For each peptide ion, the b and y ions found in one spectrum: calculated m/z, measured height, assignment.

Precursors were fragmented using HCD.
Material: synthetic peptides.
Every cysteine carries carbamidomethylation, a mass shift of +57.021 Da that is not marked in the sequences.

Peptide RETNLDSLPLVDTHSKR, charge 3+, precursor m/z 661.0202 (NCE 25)
175.119	11 = y1
264.156	3 = y4(2+)
303.214	2 = y2
307.666	2 = b5(2+)
314.680	13 = y5(2+)
365.180	4 = b6(2+)
372.193	5 = y6(2+)
390.246	5 = y3
408.696	11 = b7(2+)
421.728	8 = y7(2+)
465.238	5 = b8(2+)
478.270	2 = y8(2+)
501.242	5 = b4
513.764	12 = b9(2+)
526.796	100 = y9(2+)
527.305	47 = y4
570.306	2 = b10(2+)
583.338	5 = y10(2+)
614.326	3 = b5
626.854	6 = y11(2+)
628.353	10 = y5
729.353	14 = b6
743.379	22 = y6
796.407	2 = b14(2+)
816.385	29 = b7
839.923	1 = b15(2+)
842.448	17 = y7
903.971	5 = b16(2+)
912.976	1 = y16(2+)
929.469	52 = b8
955.532	9 = y8
1052.585	43 = y9
1139.605	5 = b10
1353.701	3 = b12

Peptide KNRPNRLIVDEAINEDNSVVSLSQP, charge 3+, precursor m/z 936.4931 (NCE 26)
116.071	80 = y1
244.129	11 = y2
331.161	14 = y3
603.857	34 = b10(2+)
703.897	7 = b12(2+)
760.439	32 = b13(2+)
881.982	12 = b15(2+)
939.495	53 = b16(2+)
996.516	14 = b17(2+)
1040.032	20 = b18(2+)
1089.567	92 = b19(2+)
1139.101	100 = b20(2+)
1182.617	32 = b21(2+)
1239.159	49 = b22(2+)
1282.675	23 = b23(2+)
1283.167	27 = y23(2+)
1346.704	50 = b24(2+)

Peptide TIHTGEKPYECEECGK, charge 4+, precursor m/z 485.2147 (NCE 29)
147.113	14 = y1
182.586	3 = y3(2+)
204.134	47 = y2
215.139	10 = b2
343.178	3 = b9(3+)
352.198	34 = b3
364.165	95 = y3
384.206	2 = b7(2+)
386.193	7 = b10(3+)
391.644	14 = y6(2+)
439.536	3 = b11(3+)
453.246	10 = b4
493.208	100 = y4
510.267	4 = b5
514.264	25 = b9(2+)
575.240	25 = y14(3+)
578.785	72 = b10(2+)
586.223	27 = y9(2+)
612.935	19 = y15(3+)
622.250	61 = y5
639.310	21 = b6
658.801	37 = b11(2+)
723.322	15 = b12(2+)
743.303	4 = y12(2+)
767.405	6 = b7
782.281	30 = y6
787.843	4 = b13(2+)
793.827	14 = y13(2+)
911.323	3 = y7
1156.563	3 = b10
1171.439	3 = y9

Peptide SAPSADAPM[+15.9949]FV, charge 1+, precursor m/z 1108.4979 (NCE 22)
509.243	100 = y4
580.280	14 = y5
600.262	8 = b7
695.307	4 = y6
697.315	1 = b8
766.344	2 = y7
844.351	4 = b9
950.429	43 = y9
991.419	10 = b10

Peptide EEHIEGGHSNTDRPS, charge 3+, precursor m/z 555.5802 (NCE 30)
203.103	19 = y2
259.092	7 = b2
359.204	21 = y3
388.680	2 = y7(2+)
396.151	56 = b3
445.194	28 = b8(2+)
457.210	23 = y8(2+)
474.231	14 = y4
485.720	9 = y9(2+)
488.710	11 = b9(2+)
509.235	12 = b4
514.231	56 = y10(2+)
545.731	4 = b10(2+)
575.278	35 = y5
578.753	96 = y11(2+)
596.255	2 = b11(2+)
635.295	100 = y12(2+)
638.278	7 = b5
653.768	4 = b12(2+)
689.321	53 = y6
703.824	42 = y13(2+)
731.819	2 = b13(2+)
752.321	16 = b7
768.345	2 = y14(2+)
776.353	88 = y7
889.380	2 = b8
1027.455	5 = y10
1156.498	5 = y11

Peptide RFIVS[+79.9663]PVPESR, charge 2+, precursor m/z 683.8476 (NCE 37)
175.119	42 = y1
262.151	81 = y2
304.177	6 = b2
417.261	7 = b3
488.246	40 = y4
516.329	12 = b4
684.367	100 = y6
879.449	4 = b7

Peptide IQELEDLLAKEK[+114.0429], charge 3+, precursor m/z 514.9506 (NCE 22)
242.150	36 = b2
261.156	7 = y1
295.169	7 = y4(2+)
351.711	28 = y5(2+)
371.193	10 = b3
390.198	6 = y2
408.253	6 = y6(2+)
465.766	2 = y7(2+)
484.277	6 = b4
518.293	24 = y3
530.288	5 = y8(2+)
586.830	8 = y9(2+)
589.330	100 = y4
613.319	3 = b5
641.848	2 = b11(2+)
651.351	42 = y10(2+)
702.414	33 = y5
728.346	37 = b6
815.499	2 = y6
841.430	35 = b7
930.525	3 = y7
954.514	2 = b8
1059.568	2 = y8

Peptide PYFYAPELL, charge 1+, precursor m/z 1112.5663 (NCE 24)
261.123	4 = b2
408.192	10 = b3
471.281	51 = y4
542.318	18 = y5
571.255	15 = b4
642.292	100 = b5
705.382	8 = y6
739.345	4 = b6
852.450	5 = y7
868.388	13 = b7
981.472	46 = b8

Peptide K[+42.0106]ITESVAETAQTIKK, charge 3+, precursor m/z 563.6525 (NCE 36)
147.113	33 = y1
275.208	43 = y2
284.197	50 = b2
385.245	23 = b3
388.292	16 = y3
395.245	8 = y7(2+)
489.340	30 = y4
495.285	16 = y9(2+)
514.287	16 = b4
544.819	5 = y10(2+)
588.335	16 = y11(2+)
601.319	33 = b5
617.398	26 = y5
652.856	5 = y12(2+)
688.435	62 = y6
703.380	21 = y13(2+)
789.483	87 = y7
918.525	68 = y8
989.563	100 = y9
1088.631	13 = y10
1175.663	32 = y11
1304.706	5 = y12

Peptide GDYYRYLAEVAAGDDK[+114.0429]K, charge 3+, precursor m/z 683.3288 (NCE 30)
147.113	3 = y1
173.056	2 = b2
336.119	2 = b3
338.667	2 = y5(2+)
374.185	7 = y6(2+)
389.251	32 = y2
409.704	7 = y7(2+)
459.238	3 = y8(2+)
466.219	5 = b7(2+)
501.738	10 = b8(2+)
504.278	12 = y3
566.259	29 = b9(2+)
615.793	9 = b10(2+)
619.305	14 = y4
651.312	3 = b11(2+)
655.283	7 = b5
676.326	86 = y5
747.363	91 = y6
775.402	3 = y13(2+)
818.400	78 = y7
856.934	3 = y14(2+)
917.469	15 = y8
931.431	18 = b7
938.465	3 = y15(2+)
1002.468	29 = b8
1046.511	5 = y9
1117.548	4 = y10
1131.510	100 = b9
1230.579	18 = b10
1301.616	6 = b11

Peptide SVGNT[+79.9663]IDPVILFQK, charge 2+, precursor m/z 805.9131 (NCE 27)
147.113	13 = y1
187.108	15 = b2
275.171	13 = y2
358.172	10 = b4
422.240	26 = y3
535.324	37 = y4
648.408	20 = y5
712.863	15 = y12(2+)
767.297	11 = b7
844.529	69 = y7
959.556	100 = y8
1072.640	28 = y9
1253.654	9 = y10
1424.719	4 = y12

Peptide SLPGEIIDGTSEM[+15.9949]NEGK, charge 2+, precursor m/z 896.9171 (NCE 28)
201.123	2 = b2
204.134	3 = y2
447.220	2 = y4
484.240	3 = b5
594.255	2 = y5
597.324	3 = b6
723.298	2 = y6
796.859	100 = y15(2+)
810.330	4 = y7
911.378	2 = y8
968.399	14 = y9
1083.426	16 = y10
1196.510	14 = y11
1309.594	6 = y12
1592.711	2 = y15

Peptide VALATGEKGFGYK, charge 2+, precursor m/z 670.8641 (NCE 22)
147.113	19 = y1
171.113	29 = b2
284.197	40 = b3
310.176	5 = y2
355.234	19 = b4
367.198	6 = y3
456.282	5 = b5
493.751	13 = y9(2+)
513.303	3 = b6
514.266	3 = y4
529.269	31 = y10(2+)
571.287	11 = y5
585.811	100 = y11(2+)
621.330	52 = y12(2+)
642.346	4 = b7
699.382	14 = y6
828.425	8 = y7
885.446	43 = y8
974.531	6 = b10
986.494	55 = y9
1031.552	4 = b11
1057.531	38 = y10
1170.615	14 = y11
1194.615	7 = b12